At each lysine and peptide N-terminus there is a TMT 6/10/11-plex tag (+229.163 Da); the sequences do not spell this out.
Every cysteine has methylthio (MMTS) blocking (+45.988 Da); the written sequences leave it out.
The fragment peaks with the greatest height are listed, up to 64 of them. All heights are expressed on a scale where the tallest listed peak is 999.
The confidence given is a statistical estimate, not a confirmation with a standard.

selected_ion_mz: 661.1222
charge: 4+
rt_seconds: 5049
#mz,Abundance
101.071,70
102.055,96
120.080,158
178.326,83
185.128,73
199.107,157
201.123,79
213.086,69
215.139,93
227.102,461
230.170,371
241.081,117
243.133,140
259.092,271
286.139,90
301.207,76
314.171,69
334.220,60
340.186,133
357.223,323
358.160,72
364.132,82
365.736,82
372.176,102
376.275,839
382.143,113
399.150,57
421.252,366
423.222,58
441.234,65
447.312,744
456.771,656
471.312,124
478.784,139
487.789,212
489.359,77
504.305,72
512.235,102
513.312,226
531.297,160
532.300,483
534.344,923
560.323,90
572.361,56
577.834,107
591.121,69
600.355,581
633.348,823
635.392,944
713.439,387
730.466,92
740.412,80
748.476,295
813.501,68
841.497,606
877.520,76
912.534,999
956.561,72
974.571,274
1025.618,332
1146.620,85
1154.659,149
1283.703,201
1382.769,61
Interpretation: LQELQALEEVLGDPELTSAK
Chance of being right: 0.99
Not ruled out: nothing close
Modified residues: only the fixed ones | Chemical formula: C111[13C]8H199N25[15N]2O39 | Calculated mass: 2640.4628 Da | Precursor mass error: -1.2 ppm | Matched intensity: 71% | Bonds covered: 17 of 19 | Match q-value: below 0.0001 | Taxon: Mus musculus | Residues whose order the peaks leave open: L1-Q2, G12-D13
Labelled peaks:
- b6, 912.534
- y4, 635.392
- y3, 534.344
- y1, 376.275
- y2, 447.312
- b5, 841.497
- b3, 600.355
- internal PE, 227.102
- b4, 713.439
- whole tag, 230.170
- b7, 1025.618
- y5, 748.476
- y7, 974.571
- internal EE, 259.092
- y7(2+), 487.789
- b9, 1283.703
- internal PE-CO, 199.107
- b8, 1154.659
- internal EL, 243.133
- y7-H2O(2+), 478.784
- internal PEL, 340.186
- b2, 471.312
- internal EE-H2O, 241.081
- internal LEE, 372.176
- imm E, 102.055
- internal LT, 215.139
- y5-H2O, 730.466
- internal LGD, 286.139
- y9, 1146.620
- y5-H2O(2+), 365.736
- y6, 877.520
- internal AL, 185.128
- y7-H2O, 956.561
- internal EEV, 358.160
- imm Q, 101.071
- internal DP, 213.086
- internal ALE, 314.171
- a5, 813.501
- internal PELT, 441.234
- b10, 1382.769
- internal GDPE, 399.150
- a3, 572.361

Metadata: In terms of species, the sample is from Mus musculus. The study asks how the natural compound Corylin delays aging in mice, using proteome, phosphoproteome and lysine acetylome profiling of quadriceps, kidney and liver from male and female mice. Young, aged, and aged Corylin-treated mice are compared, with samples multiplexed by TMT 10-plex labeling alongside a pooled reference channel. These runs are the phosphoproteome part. Sample details: strain: C57BL/6J; material: quadriceps muscle; extract: TiO2 phosphopeptide enrichment (acetyl-lysine flow-through); sex: female; mixed groups: young, aged, aged + Corylin, pooled reference. Enzyme: trypsin. The measurements were made on Orbitrap Fusion Lumos.